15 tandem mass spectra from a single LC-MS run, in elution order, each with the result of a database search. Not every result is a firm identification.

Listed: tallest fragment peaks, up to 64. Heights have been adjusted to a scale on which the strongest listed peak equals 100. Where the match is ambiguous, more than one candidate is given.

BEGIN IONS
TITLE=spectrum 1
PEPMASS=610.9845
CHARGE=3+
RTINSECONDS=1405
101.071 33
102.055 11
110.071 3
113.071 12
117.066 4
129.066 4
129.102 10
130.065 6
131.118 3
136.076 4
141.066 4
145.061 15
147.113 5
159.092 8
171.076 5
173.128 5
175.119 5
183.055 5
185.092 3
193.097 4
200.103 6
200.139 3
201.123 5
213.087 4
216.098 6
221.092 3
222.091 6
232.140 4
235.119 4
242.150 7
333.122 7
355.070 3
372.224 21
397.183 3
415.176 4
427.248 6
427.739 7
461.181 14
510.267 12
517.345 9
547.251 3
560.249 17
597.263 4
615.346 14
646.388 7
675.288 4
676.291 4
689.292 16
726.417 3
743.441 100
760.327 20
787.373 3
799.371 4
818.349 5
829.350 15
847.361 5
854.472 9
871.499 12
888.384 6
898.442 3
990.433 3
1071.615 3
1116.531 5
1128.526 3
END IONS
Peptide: [Carbamidomethyl]-M[Oxidation]QQVEASLQPETLRK [75%]
Fragment assignments:
imm. Q: 101.071
imm. E: 102.055
y1-H2O: 129.102
y1: 147.113
internal-SL-CO: 173.128
y3-NH3^2: 200.139
internal-SL: 201.123
internal-LQ: 242.150
b2: 333.122
y6^2: 372.224
b3-CH4SO: 397.183
y7-H2O^2: 427.248
y7-NH3^2: 427.739
b3: 461.181
y4: 517.345
b4: 560.249
y5: 646.388
b5: 689.292
y6-NH3: 726.417
y6: 743.441
b6: 760.327
b7-H2O: 829.350
b7: 847.361
y7-NH3: 854.472
y7: 871.499
y9: 1071.615

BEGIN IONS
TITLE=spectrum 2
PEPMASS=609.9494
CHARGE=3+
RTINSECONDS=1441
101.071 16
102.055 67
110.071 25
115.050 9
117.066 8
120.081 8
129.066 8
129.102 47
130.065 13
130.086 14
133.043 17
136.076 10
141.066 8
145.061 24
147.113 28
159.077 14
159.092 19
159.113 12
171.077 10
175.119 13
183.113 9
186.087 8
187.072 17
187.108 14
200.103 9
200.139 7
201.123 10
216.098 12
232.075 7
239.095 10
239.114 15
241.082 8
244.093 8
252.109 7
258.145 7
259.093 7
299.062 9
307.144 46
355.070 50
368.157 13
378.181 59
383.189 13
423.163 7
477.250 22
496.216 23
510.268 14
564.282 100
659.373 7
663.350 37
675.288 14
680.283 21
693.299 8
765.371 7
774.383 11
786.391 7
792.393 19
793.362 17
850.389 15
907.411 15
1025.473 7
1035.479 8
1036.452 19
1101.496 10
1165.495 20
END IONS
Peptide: ANLM[Oxidation]HN[Ammonia-loss]LGGEEVSVAC[Carbamidomethyl]K [70%]
Fragment assignments:
imm. E: 102.055
imm. H: 110.071
internal-GG: 115.050
y1-H2O: 129.102
y1-NH3: 130.086
imm. C(cam): 133.043
y1: 147.113
internal-GE-CO: 159.077
internal-VS-CO: 159.113
b2: 186.087
internal-GE: 187.072
internal-VS: 187.108
internal-AC[Carbamidomethyl]: 232.075
internal-EE-H2O: 241.082
internal-GGE: 244.093
internal-SVA: 258.145
internal-EE: 259.093
y2: 307.144
y3: 378.181
y4: 477.250
y5: 564.282
y6: 663.350
b6: 680.283
a7: 765.371
y7-H2O: 774.383
b8-CH4SO: 786.391
y7: 792.393
b7: 793.362
b8: 850.389
b9: 907.411
y10: 1035.479
b10: 1036.452
b11-CH4SO: 1101.496
b11: 1165.495

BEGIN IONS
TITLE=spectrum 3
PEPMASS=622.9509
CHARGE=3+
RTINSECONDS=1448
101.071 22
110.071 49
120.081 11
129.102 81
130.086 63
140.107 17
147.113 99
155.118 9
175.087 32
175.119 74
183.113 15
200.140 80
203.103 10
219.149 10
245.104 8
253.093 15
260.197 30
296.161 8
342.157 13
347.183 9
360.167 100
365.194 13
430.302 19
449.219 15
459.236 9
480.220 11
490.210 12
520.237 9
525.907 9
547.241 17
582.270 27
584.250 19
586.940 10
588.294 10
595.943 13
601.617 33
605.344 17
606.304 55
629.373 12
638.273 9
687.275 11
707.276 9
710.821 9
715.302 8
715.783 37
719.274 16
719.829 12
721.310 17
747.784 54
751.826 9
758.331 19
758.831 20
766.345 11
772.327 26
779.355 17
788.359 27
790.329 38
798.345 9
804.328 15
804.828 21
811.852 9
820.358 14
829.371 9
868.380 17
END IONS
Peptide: NIHDQSM[Oxidation]TNINDGLLK plus a potassium ion in place of a proton (+37.956 Da), site not determined [40%]
Fragment assignments:
imm. Q: 101.071
imm. H: 110.071
y1-H2O: 129.102
y1-NH3: 130.086
y1: 147.113
a2: 200.140
y2: 260.197
b3-H2O: 347.183
b3: 365.194
y4: 430.302
b4: 480.220
y14^3: 547.241
prec-CH4SO^3: 601.617
b12^2: 719.274
y13-CH4SO^2: 719.829
b13^2: 747.784
y13^2: 751.826
y14-CH4SO^2: 788.359
b14^2: 804.328
b14^2 M+1: 804.828
y14-NH3^2: 811.852
y14^2: 820.358
y15-NH3^2: 868.380

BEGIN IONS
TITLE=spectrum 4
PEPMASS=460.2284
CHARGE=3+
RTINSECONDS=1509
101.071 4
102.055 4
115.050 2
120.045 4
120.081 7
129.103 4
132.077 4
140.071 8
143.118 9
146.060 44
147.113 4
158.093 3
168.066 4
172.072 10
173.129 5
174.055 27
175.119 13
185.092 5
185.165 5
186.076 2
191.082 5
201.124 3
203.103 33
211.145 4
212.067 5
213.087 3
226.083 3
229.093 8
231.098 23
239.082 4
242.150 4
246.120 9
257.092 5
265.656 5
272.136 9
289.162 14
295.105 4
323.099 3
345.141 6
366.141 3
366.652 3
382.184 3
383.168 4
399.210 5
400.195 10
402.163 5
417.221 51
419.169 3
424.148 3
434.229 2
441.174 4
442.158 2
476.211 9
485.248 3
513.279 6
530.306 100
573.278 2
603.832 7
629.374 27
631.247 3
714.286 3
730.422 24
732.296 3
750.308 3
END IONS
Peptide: TENGGW[Trp->Kynurenin]TVIQNR [90%]
Formula: C57H91N19O21
Source protein: Fibrinogen beta chain (Fgb, Q8K0E8)
Stretches of unproven order: T1-E2, G5-W6
Fragment assignments:
imm. Q: 101.071
imm. E: 102.055
internal-GG: 115.050
y1-NH3: 158.093
internal-NG: 172.072
internal-TV-CO: 173.129
y1: 175.119
internal-TV: 201.124
a2: 203.103
b2-H2O: 213.087
internal-NGG: 229.093
b2: 231.098
internal-IQ: 242.150
y4^2: 265.656
y2-NH3: 272.136
y2: 289.162
b3: 345.141
y3-H2O: 399.210
y3-NH3: 400.195
b4: 402.163
y3: 417.221
internal-NGGW[Trp->Kynurenin]: 419.169
b5-H2O: 441.174
b5-NH3: 442.158
y4-NH3: 513.279
y4: 530.306
y5: 629.374
b6-H2O: 631.247
y6: 730.422
b7-H2O: 732.296
b7: 750.308

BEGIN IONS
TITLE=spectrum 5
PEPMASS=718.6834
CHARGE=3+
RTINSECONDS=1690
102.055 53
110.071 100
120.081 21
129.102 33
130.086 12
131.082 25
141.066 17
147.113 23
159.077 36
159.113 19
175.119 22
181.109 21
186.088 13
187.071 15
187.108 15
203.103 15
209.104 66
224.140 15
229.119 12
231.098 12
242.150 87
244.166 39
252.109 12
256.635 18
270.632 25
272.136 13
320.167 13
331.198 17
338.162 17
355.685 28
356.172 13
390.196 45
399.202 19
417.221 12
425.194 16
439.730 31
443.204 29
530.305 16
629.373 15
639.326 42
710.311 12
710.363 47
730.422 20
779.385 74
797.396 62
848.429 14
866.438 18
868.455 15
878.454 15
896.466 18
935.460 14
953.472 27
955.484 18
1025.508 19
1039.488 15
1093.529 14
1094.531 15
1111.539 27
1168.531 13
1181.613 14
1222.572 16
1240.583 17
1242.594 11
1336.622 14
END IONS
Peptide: unassigned

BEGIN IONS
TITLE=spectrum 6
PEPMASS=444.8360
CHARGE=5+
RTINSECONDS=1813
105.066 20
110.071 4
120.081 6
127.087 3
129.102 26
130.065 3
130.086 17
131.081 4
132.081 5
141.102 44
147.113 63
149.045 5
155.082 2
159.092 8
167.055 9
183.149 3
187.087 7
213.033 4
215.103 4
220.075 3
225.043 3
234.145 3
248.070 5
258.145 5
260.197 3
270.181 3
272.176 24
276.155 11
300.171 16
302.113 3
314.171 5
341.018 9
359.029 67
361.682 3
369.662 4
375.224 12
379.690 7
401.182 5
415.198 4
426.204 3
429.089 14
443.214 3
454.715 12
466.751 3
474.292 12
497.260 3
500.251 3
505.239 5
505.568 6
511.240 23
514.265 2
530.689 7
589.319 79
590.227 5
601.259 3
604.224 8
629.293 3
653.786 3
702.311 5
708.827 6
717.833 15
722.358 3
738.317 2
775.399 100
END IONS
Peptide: RAEDEHLGILGPPIHANVGD[Dehydrated]K [35%]
Fragment assignments:
imm. H: 110.071
y1-H2O: 129.102
y1-NH3: 130.086
y1: 147.113
y7^2: 361.682
b6^2: 369.662
b7^2: 426.204
b8^2: 454.715
y9^2: 466.751
y5: 514.265
b5: 601.259
y7: 722.358
b6: 738.317

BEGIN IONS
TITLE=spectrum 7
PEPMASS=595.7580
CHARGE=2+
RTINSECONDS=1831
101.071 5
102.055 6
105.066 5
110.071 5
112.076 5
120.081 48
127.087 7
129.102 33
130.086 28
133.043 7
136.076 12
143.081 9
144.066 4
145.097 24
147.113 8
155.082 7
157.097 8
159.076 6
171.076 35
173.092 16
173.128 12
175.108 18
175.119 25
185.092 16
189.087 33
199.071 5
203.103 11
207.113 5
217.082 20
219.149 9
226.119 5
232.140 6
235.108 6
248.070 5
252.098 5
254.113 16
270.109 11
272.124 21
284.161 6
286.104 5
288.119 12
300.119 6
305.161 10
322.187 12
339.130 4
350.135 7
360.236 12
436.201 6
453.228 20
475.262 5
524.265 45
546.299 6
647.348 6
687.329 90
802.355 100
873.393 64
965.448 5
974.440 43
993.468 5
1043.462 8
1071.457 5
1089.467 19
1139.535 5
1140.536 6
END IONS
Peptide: TS[Formyl]TADYAMFR [80%] / [Formyl]-TSTADYAMFR [10%]
Too few site-determining ions to place the modification firmly.
Source protein: Fibrinogen gamma chain (Fgg, Q8VCM7)
Fragment assignments (best match):
imm. F: 120.081
imm. Y: 136.076
internal-TA-CO: 145.097
internal-TA-H2O: 155.082
internal-TA: 173.092
y1: 175.119
a2: 189.087
b2-H2O: 199.071
internal-YA-CO: 207.113
b2: 217.082
internal-YA: 235.108
internal-S[Formyl]TA-H2O: 270.109
internal-S[Formyl]TA: 288.119
b3-H2O: 300.119
y2-NH3: 305.161
y2: 322.187
internal-ADY: 350.135
y3-NH3: 436.201
y3: 453.228
y4: 524.265
y5: 687.329
y6: 802.355
y7: 873.393
y8: 974.440
y9-H2O: 1071.457
y9: 1089.467

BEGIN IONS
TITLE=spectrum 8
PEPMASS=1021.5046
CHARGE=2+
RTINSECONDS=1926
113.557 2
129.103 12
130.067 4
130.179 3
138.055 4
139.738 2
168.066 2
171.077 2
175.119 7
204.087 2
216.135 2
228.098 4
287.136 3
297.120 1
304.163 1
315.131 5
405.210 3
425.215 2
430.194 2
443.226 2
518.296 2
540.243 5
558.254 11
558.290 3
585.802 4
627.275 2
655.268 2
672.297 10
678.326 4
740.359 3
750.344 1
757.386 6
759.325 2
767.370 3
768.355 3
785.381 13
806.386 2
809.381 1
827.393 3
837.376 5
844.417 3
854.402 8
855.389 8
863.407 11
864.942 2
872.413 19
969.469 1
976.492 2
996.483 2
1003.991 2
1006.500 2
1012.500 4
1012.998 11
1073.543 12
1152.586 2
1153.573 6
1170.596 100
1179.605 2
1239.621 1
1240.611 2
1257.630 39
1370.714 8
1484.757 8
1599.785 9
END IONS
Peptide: [Delta:H(2)C(2)]-SGGSKDNLSPPLGQC[Carbamidomethyl]LTER [90%]
Source protein: Prothrombin (F2, P19221)
Stretches of unproven order: S1-G2
Fragment assignments:
b2: 171.077
y1: 175.119
internal-SK: 216.135
b3: 228.098
y2-NH3: 287.136
b4-H2O: 297.120
y2: 304.163
b4: 315.131
y3: 405.210
b5-H2O: 425.215
internal-DNLS: 430.194
b5: 443.226
y4: 518.296
b6-H2O: 540.243
b6: 558.254
y10^2: 585.802
b7-NH3: 655.268
b7: 672.297
y5: 678.326
a8: 757.386
b8-H2O: 767.370
b8-NH3: 768.355
b8: 785.381
y6: 806.386
a9: 844.417
b9-H2O: 854.402
b9-NH3: 855.389
y7: 863.407
b9: 872.413
b10: 969.469
y8: 976.492
prec-H2O^2: 1012.500
prec-NH3^2: 1012.998
y9: 1073.543
y10-H2O: 1152.586
y10-NH3: 1153.573
y10: 1170.596
b12: 1179.605
y11-H2O: 1239.621
y11-NH3: 1240.611
y11: 1257.630
y12: 1370.714
y13: 1484.757
y14: 1599.785

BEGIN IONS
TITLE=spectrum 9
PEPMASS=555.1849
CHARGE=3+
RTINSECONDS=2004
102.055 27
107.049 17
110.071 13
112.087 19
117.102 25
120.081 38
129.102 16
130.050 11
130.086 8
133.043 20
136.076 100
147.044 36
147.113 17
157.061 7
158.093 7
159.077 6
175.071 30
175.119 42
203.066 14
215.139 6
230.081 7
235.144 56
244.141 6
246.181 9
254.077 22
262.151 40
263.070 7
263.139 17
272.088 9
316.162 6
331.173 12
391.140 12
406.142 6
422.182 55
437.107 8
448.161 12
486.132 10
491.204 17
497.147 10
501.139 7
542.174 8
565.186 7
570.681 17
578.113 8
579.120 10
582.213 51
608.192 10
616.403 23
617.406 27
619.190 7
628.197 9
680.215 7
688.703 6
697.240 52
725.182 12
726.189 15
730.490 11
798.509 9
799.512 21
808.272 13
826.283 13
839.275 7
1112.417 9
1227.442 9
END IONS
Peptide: VYM[Oxidation]DFLEDC[Carbamidomethyl]C[Carbamidomethyl]SR + an iron(III) ion in place of three protons (+52.911 Da) (site open) [90%]
Source protein: Afamin (Afm, O89020)
Fragment assignments:
imm. E: 102.055
imm. R-NH3: 112.087
imm. F: 120.081
imm. C(cam): 133.043
imm. Y: 136.076
y1-NH3: 158.093
y1: 175.119
a2: 235.144
y2-H2O: 244.141
y2: 262.151
b2: 263.139
y3: 422.182
y4-NH3: 565.186
b4: 578.113
y4: 582.213
y5-NH3: 680.215
y5: 697.240
b5: 725.182
y6-H2O: 808.272
y6: 826.283

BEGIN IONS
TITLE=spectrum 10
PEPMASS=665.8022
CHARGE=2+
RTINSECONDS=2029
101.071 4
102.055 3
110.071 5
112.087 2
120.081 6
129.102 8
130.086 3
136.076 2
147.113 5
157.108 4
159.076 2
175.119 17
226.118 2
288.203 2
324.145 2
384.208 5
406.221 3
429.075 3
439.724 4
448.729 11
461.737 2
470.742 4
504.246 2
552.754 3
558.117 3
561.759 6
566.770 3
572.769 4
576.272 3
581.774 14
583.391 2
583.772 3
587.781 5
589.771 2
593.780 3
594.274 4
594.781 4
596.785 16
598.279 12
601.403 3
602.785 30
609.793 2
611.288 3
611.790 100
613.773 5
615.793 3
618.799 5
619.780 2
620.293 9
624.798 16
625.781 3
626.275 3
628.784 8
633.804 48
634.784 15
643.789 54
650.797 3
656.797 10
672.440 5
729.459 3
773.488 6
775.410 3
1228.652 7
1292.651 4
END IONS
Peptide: M[Oxidation]NEETASLLLR with a calcium ion in place of two protons (+37.947 Da); the site is not settled [40%]
Fragment assignments:
imm. E: 102.055
imm. R-NH3: 112.087
y1-H2O: 157.108
y1: 175.119
y2: 288.203
b3: 429.075
b4: 558.117
y5-H2O: 583.391
y10-NH3^2: 583.772
y5: 601.403
prec-CH4SO^2: 633.804
prec-H2O^2: 656.797
y6: 672.440
y7: 773.488

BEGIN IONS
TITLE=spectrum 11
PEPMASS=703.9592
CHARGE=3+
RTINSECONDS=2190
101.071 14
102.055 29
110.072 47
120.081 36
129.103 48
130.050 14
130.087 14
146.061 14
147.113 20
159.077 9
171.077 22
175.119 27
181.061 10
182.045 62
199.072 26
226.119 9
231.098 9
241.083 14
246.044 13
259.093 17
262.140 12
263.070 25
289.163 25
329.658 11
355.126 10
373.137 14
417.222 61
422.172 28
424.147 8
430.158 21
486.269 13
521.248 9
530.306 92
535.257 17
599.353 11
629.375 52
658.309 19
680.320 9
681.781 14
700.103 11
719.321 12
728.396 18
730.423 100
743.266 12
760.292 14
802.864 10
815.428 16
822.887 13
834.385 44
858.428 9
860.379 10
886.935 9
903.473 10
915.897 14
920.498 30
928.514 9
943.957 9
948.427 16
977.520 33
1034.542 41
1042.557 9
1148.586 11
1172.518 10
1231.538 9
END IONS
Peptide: DM[Oxidation]QDGFDISHNPW[Oxidation]IC[Carbamidomethyl]DK [60%] / DM[Oxidation]QDGFDISHNP[Oxidation]WIC[Carbamidomethyl]DK [15%]
Too few site-determining ions to place the modification firmly.
Fragment assignments (best match):
imm. Q: 101.071
imm. H: 110.072
imm. F: 120.081
y1-H2O: 129.103
y1-NH3: 130.087
y1: 147.113
b2-CH4SO: 199.072
y2: 262.140
b2: 263.070
y3: 422.172
y4: 535.257
y5-H2O: 719.321
y13^2: 802.864
y6: 834.385
y14^2: 860.379
y15-NH3^2: 915.897
y7: 948.427
y9: 1172.518

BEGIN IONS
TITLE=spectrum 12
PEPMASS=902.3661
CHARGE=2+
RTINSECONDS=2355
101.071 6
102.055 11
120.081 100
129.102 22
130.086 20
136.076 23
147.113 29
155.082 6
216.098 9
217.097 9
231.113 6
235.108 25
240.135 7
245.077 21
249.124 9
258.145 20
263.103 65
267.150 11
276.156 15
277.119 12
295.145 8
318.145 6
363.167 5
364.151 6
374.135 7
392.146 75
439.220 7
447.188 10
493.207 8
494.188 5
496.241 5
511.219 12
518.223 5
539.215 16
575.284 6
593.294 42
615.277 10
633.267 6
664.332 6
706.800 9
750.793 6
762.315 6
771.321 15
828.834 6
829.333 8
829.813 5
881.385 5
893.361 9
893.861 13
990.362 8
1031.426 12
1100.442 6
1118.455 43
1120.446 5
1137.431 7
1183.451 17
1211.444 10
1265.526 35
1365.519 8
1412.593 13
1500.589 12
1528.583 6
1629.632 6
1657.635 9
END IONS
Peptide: no reliable match

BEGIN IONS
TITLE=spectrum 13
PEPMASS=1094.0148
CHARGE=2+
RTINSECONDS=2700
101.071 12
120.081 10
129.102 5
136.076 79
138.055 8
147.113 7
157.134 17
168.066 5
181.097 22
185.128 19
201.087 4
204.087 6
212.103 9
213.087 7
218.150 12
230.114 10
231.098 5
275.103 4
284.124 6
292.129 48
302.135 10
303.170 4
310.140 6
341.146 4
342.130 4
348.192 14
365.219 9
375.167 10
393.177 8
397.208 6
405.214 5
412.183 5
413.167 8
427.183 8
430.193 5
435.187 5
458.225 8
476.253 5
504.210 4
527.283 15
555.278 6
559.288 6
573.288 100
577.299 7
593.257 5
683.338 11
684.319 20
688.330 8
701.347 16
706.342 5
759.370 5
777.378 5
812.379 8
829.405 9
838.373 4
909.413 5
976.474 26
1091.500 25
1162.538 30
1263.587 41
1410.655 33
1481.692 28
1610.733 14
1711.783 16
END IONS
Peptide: ALYQTEAFTADFQQPT[Formyl]EAK [85%]
Formula: C98H143N23O34
Source protein: Serine protease inhibitor A3K (Serpina3k, P07759)
Stretches of unproven order: A1-L2, T16-E17
Fragment assignments:
imm. Q: 101.071
imm. F: 120.081
y1-H2O: 129.102
imm. Y: 136.076
y1: 147.113
a2: 157.134
b2: 185.128
internal-EA: 201.087
internal-QT-H2O: 212.103
internal-TE-H2O: 213.087
y2: 218.150
internal-QT: 230.114
internal-TE: 231.098
internal-TEA-H2O: 284.124
internal-YQ: 292.129
internal-TEA: 302.135
b3: 348.192
internal-YQT-H2O: 375.167
internal-YQT: 393.177
internal-LYQ: 405.214
internal-PT[Formyl]EA: 427.183
internal-QTEA: 430.193
internal-FTAD: 435.187
y4-H2O: 458.225
b4: 476.253
y5-H2O: 555.278
b5-H2O: 559.288
y5: 573.288
b5: 577.299
y6-H2O: 683.338
y6-NH3: 684.319
b6-H2O: 688.330
y6: 701.347
b6: 706.342
b7-H2O: 759.370
b7: 777.378
y7-NH3: 812.379
y7: 829.405
y8: 976.474
y9: 1091.500
y10: 1162.538
y11: 1263.587
y12: 1410.655
y13: 1481.692
y14: 1610.733
b15: 1711.783

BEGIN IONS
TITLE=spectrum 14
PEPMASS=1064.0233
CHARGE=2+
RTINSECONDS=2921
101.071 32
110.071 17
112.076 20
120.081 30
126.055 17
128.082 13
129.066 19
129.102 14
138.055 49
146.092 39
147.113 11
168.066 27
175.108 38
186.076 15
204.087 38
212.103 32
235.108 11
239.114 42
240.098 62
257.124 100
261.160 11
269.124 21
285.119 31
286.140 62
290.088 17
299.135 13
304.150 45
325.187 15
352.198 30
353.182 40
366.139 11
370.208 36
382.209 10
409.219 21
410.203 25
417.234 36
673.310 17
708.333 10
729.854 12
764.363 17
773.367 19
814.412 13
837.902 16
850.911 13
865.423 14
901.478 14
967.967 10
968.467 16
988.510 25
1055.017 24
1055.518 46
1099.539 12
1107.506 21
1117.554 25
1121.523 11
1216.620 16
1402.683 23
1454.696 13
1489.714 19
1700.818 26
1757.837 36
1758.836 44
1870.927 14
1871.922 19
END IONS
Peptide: no reliable match

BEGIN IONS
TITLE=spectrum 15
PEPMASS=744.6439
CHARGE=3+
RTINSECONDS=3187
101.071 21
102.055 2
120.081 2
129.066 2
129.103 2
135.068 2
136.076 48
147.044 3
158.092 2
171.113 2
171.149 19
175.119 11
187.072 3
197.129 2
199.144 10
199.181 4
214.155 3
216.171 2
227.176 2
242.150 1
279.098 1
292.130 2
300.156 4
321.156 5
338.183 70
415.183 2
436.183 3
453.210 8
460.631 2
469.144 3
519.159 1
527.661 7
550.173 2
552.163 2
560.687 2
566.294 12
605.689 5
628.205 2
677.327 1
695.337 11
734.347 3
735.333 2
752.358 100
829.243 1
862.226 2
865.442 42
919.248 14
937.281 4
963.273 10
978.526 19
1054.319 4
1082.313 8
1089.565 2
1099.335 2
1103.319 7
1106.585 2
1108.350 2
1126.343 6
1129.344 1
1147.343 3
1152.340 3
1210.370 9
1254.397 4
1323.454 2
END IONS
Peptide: VVYTC[Carbamidomethyl]DDGYQLLGEIDYR with an iron(III) ion in place of three protons (+52.911 Da); the site is not settled [90%]
Source protein: Complement factor H (Cfh, P06909)
Fragment assignments:
imm. Q: 101.071
imm. E: 102.055
imm. Y: 136.076
y1-NH3: 158.092
internal-LG: 171.113
a2: 171.149
y1: 175.119
internal-GE: 187.072
b2: 199.144
internal-LL-CO: 199.181
internal-QL-CO: 214.155
internal-LL: 227.176
internal-QL: 242.150
internal-DY: 279.098
internal-YQ: 292.130
internal-LGE: 300.156
y2-NH3: 321.156
y2: 338.183
internal-GEID: 415.183
y3-NH3: 436.183
y3: 453.210
y4: 566.294
y5-H2O: 677.327
y5: 695.337
y6-H2O: 734.347
y6-NH3: 735.333
y6: 752.358
y7: 865.442
b8: 963.273
y8: 978.526
y9-NH3: 1089.565
y9: 1106.585
b9: 1126.343
b10: 1254.397

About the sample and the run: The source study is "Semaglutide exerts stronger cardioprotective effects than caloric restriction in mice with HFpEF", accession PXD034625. Sample species: Mus musculus. Recorded for this sample: material: blood plasma. Peptides were produced with trypsin as the protease. Note that fragmentation was by HCD.